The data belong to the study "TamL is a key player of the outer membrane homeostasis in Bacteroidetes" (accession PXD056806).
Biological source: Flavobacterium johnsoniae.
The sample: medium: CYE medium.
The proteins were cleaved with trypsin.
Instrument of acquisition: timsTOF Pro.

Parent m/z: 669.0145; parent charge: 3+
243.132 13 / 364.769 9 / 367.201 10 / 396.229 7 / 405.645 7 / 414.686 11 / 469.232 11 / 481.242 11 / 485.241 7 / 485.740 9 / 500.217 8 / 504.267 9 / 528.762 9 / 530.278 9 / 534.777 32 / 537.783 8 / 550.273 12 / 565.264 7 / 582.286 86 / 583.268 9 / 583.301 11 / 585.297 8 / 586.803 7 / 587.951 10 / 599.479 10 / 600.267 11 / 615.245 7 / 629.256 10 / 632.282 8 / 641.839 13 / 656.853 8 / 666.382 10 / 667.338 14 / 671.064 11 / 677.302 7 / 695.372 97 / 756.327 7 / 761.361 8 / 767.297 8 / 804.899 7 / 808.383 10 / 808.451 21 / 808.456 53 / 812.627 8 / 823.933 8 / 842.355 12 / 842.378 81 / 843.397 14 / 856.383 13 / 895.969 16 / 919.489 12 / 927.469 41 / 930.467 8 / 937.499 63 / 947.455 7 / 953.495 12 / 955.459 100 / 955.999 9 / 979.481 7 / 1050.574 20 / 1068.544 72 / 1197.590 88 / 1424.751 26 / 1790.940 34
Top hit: VDFTHNQILEILTNYGK (very high, 99%)
Formula: C91H141N23O28 | Calculated monoisotopic mass: 2004.0316 Da | Backbone bonds with an ion: 11 of 16 | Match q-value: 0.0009 | Protein: alpha-L-fucosidase (BKM63_11305, A0A1J7C937) | Position in protein: 215-231
Assigned peaks: 243.132 [int(LE)], 367.201 [y3], 469.232 [b8-18(2+)], 481.242 [y4], 534.777 [b9(2+)], 565.264 [y5-17], 582.286 [y5], 600.267 [b5], 695.372 [y6], 808.456 [y7], 842.378 [b7], 895.969 [y15(2+)], 919.489 [y8-18], 927.469 [a8], 937.499 [y8], 953.495 [y16(2+)], 955.459 [b8], 1050.574 [y9], 1068.544 [b9], 1197.590 [b10], 1790.940 [y15]